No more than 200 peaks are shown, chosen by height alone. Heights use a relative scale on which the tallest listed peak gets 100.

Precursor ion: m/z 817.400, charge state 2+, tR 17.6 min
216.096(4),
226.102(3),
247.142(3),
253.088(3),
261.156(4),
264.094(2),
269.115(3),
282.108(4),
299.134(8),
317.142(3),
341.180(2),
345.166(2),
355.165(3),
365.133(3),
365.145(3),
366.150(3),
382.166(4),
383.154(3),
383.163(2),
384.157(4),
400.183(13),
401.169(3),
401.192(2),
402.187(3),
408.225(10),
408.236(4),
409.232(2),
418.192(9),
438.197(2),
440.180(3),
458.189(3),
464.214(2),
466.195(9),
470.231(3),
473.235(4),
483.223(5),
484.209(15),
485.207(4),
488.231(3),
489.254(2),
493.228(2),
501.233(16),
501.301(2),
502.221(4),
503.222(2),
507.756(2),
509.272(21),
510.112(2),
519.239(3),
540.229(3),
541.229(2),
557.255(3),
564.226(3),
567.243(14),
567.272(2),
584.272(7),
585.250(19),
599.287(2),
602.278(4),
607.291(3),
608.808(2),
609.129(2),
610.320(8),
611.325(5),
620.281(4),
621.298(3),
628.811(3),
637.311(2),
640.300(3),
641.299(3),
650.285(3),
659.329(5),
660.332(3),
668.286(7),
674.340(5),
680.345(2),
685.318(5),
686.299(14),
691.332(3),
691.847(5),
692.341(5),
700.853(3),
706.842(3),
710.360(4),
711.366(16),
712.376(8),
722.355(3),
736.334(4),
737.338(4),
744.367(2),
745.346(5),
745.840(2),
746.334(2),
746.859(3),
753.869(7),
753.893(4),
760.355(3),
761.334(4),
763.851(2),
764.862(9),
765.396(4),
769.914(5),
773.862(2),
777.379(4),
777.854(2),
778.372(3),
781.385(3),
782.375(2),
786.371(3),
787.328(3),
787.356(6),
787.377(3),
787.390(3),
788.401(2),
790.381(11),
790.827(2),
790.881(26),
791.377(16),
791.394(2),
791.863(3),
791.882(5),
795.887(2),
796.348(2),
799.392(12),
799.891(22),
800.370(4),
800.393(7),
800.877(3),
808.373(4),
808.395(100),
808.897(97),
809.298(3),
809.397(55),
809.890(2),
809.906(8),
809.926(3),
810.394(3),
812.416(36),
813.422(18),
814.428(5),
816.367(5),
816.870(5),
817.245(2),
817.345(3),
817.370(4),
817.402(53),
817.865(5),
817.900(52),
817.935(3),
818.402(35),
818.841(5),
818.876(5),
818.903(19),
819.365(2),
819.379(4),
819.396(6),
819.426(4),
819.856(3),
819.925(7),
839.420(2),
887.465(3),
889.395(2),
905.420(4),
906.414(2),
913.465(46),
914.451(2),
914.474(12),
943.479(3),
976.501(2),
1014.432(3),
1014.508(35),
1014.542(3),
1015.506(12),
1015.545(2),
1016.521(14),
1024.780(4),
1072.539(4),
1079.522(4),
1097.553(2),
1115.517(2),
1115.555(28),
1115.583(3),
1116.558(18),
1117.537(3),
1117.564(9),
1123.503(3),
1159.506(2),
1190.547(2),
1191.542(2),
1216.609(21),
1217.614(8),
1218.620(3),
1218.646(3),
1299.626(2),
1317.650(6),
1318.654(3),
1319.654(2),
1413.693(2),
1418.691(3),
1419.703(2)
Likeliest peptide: SQTTTTTLSHWQSR
Conf.: 99%
Runners-up: none close
Molecular formula: C68H108N22O25
Calculated monoisotopic mass: 1632.7856 Da
Matched intensity: 49%
Bonds covered: 7 of 13
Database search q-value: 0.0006
Precursor neutral mass: 1632.785 Da
Order not fixed by the main ion series: S1-Q2, S9-R14
Peak assignments: 216.096 is b2; 299.134 is b3-H2O; 317.142 is b3; 400.183 is b4-H2O; 401.169 is b4-NH3; 418.192 is b4; 501.233 is b5-H2O; 502.221 is b5-NH3; 503.222 is b5-NH3 iso1; 507.756 is y8^2; 519.239 is b5; 602.278 is b6-H2O; 608.808 is y10^2; 620.281 is b6; 659.329 is y11^2; 700.853 is y12-H2O^2; 782.375 is y6-H2O; 800.370 is y6; 808.395 is precursor-H2O^2; 808.897 is precursor-H2O^2 iso1; 809.397 is precursor-H2O^2 iso2; 809.906 is precursor-H2O^2 iso3; 817.402 is precursor^2; 817.900 is precursor^2 iso1; 818.402 is precursor^2 iso2; 818.903 is precursor^2 iso3; 913.465 is y7; 914.474 is y7 iso1; 1014.508 is y8; 1015.506 is y8 iso1; 1097.553 is y9-H2O; 1115.555 is y9; 1116.558 is y9 iso1; 1117.564 is y9 iso2; 1216.609 is y10; 1217.614 is y10 iso1; 1218.620 is y10 iso2; 1299.626 is y11-H2O; 1317.650 is y11; 1318.654 is y11 iso1; 1319.654 is y11 iso2; 1418.691 is y12; 1419.703 is y12 iso1

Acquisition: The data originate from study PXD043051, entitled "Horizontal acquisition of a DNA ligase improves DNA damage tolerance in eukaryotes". The sample is from Adineta vaga. Sample conditions: material: whole animal soluble protein extract. Cleavage enzyme: trypsin. Instrument = timsTOF Pro.